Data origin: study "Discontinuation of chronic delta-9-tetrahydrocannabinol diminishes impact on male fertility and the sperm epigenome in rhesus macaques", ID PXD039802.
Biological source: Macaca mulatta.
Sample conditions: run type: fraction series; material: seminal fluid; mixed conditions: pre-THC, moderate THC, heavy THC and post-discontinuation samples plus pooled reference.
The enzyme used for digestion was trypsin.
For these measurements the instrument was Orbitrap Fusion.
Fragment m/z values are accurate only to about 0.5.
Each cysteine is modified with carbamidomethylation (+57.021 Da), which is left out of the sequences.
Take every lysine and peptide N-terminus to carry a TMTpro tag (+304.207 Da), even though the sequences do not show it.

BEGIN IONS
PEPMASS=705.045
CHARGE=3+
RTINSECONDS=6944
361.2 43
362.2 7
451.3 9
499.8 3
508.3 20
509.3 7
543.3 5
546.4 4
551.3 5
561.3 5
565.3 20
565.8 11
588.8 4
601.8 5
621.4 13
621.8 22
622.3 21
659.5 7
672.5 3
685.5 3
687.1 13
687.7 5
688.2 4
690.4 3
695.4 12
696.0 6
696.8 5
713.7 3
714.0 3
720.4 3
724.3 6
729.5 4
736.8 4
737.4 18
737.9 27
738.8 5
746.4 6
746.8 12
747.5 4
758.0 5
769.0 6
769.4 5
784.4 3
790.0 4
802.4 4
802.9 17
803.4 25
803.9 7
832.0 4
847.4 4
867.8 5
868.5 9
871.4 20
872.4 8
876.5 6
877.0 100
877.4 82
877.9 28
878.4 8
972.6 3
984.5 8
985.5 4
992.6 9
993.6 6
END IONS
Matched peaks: 361.2 is y2+ +WR, 724.3 is y5+ +FTD, 871.4 is y6+ +F, 984.5 is y7+ +L, 561.3 is y8++ +H, 784.4 is y12++, 546.4 is b3+ +GLA, 659.5 is b4+ +I, 992.6 is b7+ +FGE, 565.3 is b8++ +H, 621.8 is b9++ +L, 695.4 is b10++ +F, 769.0 is b11++ +F, 877.4 is b13++ +TD, 872.4 is y6+ isotope, 985.5 is y7+ isotope, 993.6 is b7+ isotope
Putative peptide: GLAIFGEHLFFTDWR
P(correct): 99%
Share of listed intensity explained: 36%
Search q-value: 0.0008
Observed mass: 2112.113 Da
Cleavage: one end was not made by the enzyme
Residues whose order the peaks leave open: G1-A3, F5-E7, T12-D13, W14-R15